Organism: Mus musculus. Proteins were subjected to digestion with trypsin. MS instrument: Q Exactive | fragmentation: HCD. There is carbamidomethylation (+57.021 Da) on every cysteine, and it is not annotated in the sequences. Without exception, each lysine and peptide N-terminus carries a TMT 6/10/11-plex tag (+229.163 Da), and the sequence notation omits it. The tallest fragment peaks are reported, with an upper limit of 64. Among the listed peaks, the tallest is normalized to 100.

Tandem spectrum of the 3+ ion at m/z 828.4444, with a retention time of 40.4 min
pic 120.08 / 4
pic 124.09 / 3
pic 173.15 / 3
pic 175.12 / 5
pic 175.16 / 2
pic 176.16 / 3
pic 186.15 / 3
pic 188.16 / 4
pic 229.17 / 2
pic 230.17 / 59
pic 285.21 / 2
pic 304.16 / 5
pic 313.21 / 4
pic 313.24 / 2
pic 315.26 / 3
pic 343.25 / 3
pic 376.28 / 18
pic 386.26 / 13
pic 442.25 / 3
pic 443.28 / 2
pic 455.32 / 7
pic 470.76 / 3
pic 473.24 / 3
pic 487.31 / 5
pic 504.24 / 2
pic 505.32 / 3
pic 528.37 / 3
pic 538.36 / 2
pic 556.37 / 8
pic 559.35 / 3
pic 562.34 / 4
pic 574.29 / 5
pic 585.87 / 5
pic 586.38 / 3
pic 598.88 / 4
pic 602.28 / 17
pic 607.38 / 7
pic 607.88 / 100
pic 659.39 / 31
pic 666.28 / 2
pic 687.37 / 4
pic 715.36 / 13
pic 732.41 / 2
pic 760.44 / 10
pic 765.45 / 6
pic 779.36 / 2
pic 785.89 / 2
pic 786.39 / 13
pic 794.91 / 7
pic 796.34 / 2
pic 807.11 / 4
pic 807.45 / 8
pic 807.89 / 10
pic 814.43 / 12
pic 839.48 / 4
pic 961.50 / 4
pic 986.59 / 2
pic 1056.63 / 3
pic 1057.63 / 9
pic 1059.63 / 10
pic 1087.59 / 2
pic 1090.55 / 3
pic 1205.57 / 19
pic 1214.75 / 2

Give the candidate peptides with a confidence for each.
M[+15.9949]CEIVFEDPKTPGEK
How sure: 0.99

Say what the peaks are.
120.08 = imm F | 230.17 = whole tag | 376.28 = y1 | 473.24 = b2-CH4SO | 487.31 = y2-H2O | 505.32 = y2 | 538.36 = PKT-H2O internal | 556.37 = PKT internal | 559.35 = y6^2 | 562.34 = y3 | 598.88 = y7-H2O^2 | 602.28 = b3-CH4SO | 607.88 = y7^2 | 659.39 = y4 | 666.28 = b3 | 715.36 = b4-CH4SO | 760.44 = y5 | 779.36 = b4 | 807.11 = precursor-CH4SO^3 | 807.45 = precursor-CH4SO^3 M+1 | 814.43 = b5-CH4SO | 839.48 = PKTPGE internal | 961.50 = b12^2 | 1090.55 = b7-CH4SO | 1205.57 = b8-CH4SO | 1214.75 = y7

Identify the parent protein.
Bifunctional glutamate/proline--tRNA ligase (Eprs1, Q8CGC7), residues 1251 to 1265.

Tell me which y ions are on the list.
y1, y2, y3, y4, y5, y6 and y7.

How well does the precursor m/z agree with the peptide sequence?
The m/z calculates to 828.4425, so the error is +2.3 ppm.